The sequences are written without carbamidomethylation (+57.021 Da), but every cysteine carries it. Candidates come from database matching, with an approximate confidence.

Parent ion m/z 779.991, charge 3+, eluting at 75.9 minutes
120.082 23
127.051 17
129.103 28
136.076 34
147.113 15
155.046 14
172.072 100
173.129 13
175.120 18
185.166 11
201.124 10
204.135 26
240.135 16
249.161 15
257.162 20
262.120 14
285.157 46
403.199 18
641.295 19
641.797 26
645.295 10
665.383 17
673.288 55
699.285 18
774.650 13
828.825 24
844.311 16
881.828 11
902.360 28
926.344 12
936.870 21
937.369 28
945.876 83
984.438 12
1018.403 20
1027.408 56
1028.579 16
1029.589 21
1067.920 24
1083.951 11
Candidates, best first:
1. GNLYSFGCPEYGQLGHNSDGK and a calcium ion in place of two protons (+37.947 Da), position not fixed by the fragments	40%
Neutral mass: 2336.951 Da
Peak annotations: 120.082 -> imm(F); 129.103 -> y1-18; 136.076 -> imm(Y); 147.113 -> y1; 155.046 -> b2-17; 172.072 -> b2; 204.135 -> y2; 257.162 -> a3; 285.157 -> b3; 828.825 -> y15^2+; 902.360 -> y16^2+; 936.870 -> y17-18^2+; 937.369 -> y17-17^2+; 945.876 -> y17^2+; 1018.403 -> y18-18^2+; 1027.408 -> y18^2+; 1067.920 -> b19^2+; 1083.951 -> y19^2+

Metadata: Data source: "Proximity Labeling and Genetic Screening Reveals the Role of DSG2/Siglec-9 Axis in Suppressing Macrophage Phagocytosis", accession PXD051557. This one is from Homo sapiens. The sample: strain: A375 melanoma cell line; material: cells; extract: streptavidin enrichment of biotinylated proteins. Proteolysis was carried out with trypsin. The fragmentation method was HCD, and the measurements were made on Q Exactive.